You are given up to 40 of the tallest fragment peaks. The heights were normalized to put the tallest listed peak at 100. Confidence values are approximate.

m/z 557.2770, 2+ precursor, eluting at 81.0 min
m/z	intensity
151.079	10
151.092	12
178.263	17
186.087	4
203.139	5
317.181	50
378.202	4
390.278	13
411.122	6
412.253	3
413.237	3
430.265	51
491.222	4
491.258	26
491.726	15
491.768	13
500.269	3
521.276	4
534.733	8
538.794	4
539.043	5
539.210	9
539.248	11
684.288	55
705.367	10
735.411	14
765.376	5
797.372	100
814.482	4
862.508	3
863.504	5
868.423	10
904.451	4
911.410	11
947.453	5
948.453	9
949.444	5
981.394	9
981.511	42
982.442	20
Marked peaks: 203.139 [y2 +AL]; 317.181 [y3 +N]; 430.265 [y4 +I]; 684.288 [b5]; 797.372 [b6 +I]; 911.410 [b7 +N]; 982.442 [b8 +A]; 412.253 [y4-H2O]; 413.237 [y4-NH3]; 186.087 [internal NA]
Proposed peptide: YYDEIINAL
Match confidence: almost certain
Modified residues: none; Formula: C52H76N10O17; Error: +0.4 ppm; Share of listed intensity explained: 51%; Bond coverage: 4 of 8; Observed mass: 1112.539 Da; Order taken from the database: Y1-I5

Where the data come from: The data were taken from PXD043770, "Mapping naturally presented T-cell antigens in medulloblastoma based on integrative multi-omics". Origin (species): Homo sapiens. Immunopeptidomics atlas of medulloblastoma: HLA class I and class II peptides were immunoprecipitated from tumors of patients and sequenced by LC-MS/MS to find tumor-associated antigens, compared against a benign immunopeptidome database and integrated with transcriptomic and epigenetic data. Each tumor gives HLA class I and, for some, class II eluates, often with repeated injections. Conditions of this sample: material: brain tumor tissue; clinical group: medulloblastoma; extract: HLA class I immunoprecipitation (W6/32). Take into account that no protease digestion was applied to these peptides. Instrument: Orbitrap Fusion Lumos, CID.